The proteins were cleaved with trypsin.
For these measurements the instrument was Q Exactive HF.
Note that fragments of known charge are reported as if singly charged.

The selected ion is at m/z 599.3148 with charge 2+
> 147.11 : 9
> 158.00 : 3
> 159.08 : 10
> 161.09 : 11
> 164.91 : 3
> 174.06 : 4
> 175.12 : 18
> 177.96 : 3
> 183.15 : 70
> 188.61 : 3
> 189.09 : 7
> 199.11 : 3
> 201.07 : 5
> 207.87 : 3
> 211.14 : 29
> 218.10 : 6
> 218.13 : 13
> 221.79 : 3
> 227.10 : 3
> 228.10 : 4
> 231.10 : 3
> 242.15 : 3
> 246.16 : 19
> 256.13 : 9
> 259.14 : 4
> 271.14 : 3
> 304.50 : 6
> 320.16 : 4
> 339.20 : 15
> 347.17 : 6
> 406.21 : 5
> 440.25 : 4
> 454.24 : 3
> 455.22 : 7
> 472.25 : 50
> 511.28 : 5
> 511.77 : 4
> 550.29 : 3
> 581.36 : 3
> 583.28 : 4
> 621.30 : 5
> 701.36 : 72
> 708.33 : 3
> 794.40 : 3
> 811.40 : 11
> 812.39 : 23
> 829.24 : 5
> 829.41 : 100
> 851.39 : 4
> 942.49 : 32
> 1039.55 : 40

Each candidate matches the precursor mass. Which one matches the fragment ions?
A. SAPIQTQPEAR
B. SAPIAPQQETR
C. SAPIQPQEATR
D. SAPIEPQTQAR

A.

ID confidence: 99%
Peak annotations: 175.12 [y1], 246.16 [y2], 472.25 [y4], 701.36 [y6], 829.41 [y7], 942.49 [y8], 1039.55 [y9], 159.08 [b2], 256.13 [b3], 454.24 [y4-H2O], 455.22 [y4-NH3], 583.28 [y5-NH3], 811.40 [y7-H2O], 812.39 [y7-NH3], 406.21 [y7-H2O^2+], 511.28 [y9-H2O^2+], 183.15 [internal-PI-CO], 199.11 [internal-PE-CO], 211.14 [internal-PI], 227.10 [internal-PE], 242.15 [internal-IQ], 339.20 [internal-PIQ], 440.25 [internal-PIQT]